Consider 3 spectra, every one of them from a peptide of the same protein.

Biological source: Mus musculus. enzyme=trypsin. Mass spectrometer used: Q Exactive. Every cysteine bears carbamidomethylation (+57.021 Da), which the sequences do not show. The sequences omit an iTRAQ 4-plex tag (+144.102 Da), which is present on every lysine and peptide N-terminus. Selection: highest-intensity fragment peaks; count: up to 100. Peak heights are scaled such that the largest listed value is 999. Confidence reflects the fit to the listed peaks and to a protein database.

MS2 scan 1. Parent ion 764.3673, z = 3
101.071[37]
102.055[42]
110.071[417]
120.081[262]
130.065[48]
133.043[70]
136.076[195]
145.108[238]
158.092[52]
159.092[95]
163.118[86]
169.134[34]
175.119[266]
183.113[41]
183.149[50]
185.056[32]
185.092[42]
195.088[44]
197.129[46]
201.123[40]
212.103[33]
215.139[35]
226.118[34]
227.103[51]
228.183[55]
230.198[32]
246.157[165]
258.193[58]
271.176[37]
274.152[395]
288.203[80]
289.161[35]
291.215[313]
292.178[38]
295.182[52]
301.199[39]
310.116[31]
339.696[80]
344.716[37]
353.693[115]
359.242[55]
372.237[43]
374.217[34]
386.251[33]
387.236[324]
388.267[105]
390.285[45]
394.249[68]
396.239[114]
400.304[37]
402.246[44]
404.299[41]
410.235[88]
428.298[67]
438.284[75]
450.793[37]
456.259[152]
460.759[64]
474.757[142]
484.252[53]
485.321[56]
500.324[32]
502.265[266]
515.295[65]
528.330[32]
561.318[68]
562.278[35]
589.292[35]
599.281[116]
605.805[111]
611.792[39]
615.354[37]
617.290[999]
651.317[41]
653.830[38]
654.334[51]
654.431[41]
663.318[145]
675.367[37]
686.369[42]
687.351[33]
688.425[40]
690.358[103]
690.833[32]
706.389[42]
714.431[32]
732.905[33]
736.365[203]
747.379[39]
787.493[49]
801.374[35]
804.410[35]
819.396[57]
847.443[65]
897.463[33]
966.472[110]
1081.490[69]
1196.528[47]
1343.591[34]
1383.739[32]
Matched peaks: {"175.12": "y1 +R", "288.20": "y2 +L", "561.32": "y4 +CL", "690.36": "y5 +E", "819.40": "y6 +E", "966.47": "y7 +F", "1081.49": "y8 +D", "1196.53": "y9 +D", "1343.59": "y10 +F", "274.15": "b1 +E", "353.69": "b3 2+ +CK", "410.24": "b4 2+ +I", "474.76": "b5 2+ +E", "605.81": "b7 2+ +FD", "663.32": "b8 2+ +D", "801.37": "b10 2+ +FE", "158.09": "y1-NH3", "271.18": "y2-NH3", "246.16": "a1", "102.06": "imm(E)", "120.08": "imm(F)", "133.04": "imm(C(cam))", "145.11": "tag ion"}
Plausible peptides:
1. ECKIEFDDFEECLLR - high

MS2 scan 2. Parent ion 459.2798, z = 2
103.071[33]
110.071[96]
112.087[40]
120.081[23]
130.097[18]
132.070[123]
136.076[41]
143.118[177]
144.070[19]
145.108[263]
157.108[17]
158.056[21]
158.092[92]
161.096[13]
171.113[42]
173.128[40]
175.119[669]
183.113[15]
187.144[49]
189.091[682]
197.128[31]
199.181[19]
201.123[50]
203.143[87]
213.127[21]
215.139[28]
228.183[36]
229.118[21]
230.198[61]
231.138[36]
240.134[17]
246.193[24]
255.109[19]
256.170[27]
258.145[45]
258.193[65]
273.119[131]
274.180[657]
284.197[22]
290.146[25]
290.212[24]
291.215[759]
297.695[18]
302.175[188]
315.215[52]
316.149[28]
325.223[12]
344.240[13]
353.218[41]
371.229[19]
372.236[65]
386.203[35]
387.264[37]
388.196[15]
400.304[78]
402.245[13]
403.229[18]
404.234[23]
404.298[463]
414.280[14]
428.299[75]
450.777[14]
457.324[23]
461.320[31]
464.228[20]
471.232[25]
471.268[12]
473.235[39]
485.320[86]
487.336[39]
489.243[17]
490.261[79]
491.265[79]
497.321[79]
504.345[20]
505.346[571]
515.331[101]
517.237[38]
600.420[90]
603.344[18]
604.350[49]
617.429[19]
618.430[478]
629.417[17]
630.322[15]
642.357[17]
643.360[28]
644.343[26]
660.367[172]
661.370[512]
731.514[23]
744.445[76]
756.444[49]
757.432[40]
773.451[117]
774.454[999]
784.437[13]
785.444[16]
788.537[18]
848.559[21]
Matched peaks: {"175.12": "y1 +R", "290.15": "y2 +D", "403.23": "y3 +L", "490.26": "y4 +S", "603.34": "y5 +I", "302.18": "y5 2+", "660.37": "y6 +G", "258.19": "b1 +L", "315.22": "b2 +G", "428.30": "b3 +I", "515.33": "b4 +S", "157.11": "y1-H2O", "158.09": "y1-NH3", "273.12": "y2-NH3", "386.20": "y3-NH3", "473.24": "y4-NH3", "642.36": "y6-H2O", "497.32": "b4-H2O", "230.20": "a1", "400.30": "a3", "487.34": "a4", "112.09": "imm(R-NH3)", "145.11": "tag ion"}
Plausible peptides:
1. LGISLDR - high

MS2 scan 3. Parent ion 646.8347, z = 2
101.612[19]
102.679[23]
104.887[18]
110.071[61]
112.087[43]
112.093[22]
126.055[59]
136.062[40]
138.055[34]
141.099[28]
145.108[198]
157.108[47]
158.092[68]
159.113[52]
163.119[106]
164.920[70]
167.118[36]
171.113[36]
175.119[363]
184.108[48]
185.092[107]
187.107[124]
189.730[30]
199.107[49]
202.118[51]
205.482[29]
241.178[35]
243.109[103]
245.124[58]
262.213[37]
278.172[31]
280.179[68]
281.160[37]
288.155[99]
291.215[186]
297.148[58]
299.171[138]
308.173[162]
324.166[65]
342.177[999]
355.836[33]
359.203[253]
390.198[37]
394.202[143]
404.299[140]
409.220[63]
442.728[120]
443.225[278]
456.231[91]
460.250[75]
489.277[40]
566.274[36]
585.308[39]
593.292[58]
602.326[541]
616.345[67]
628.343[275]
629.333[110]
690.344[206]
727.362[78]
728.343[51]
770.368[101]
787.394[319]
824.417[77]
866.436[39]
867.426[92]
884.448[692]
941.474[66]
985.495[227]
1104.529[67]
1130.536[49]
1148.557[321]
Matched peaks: {"175.12": "y1 +R", "456.23": "y4 +HSG", "593.29": "y5 +H", "297.15": "y5 2+", "690.34": "y6 +P", "787.39": "y7 +P", "394.20": "y7 2+", "884.45": "y8 +P", "442.73": "y8 2+", "985.50": "y9 +T", "308.17": "b1 +Y", "409.22": "b2 +T", "157.11": "y1-H2O", "158.09": "y1-NH3", "770.37": "y7-NH3", "866.44": "y8-H2O", "867.43": "y8-NH3", "280.18": "a1", "110.07": "imm(H)", "112.09": "imm(R-NH3)", "145.11": "tag ion"}
Plausible peptides:
1. YTPPPHHSGR - high

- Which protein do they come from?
  NADH dehydrogenase [ubiquinone] iron-sulfur protein 5 (Ndufs5, Q99LY9).

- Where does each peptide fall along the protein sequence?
  LGISLDR (10-16), ECKIEFDDFEECLLR (55-69), YTPPPHHSGR (92-101).

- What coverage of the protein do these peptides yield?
  Coverage by residue: 32 of 106 (30%).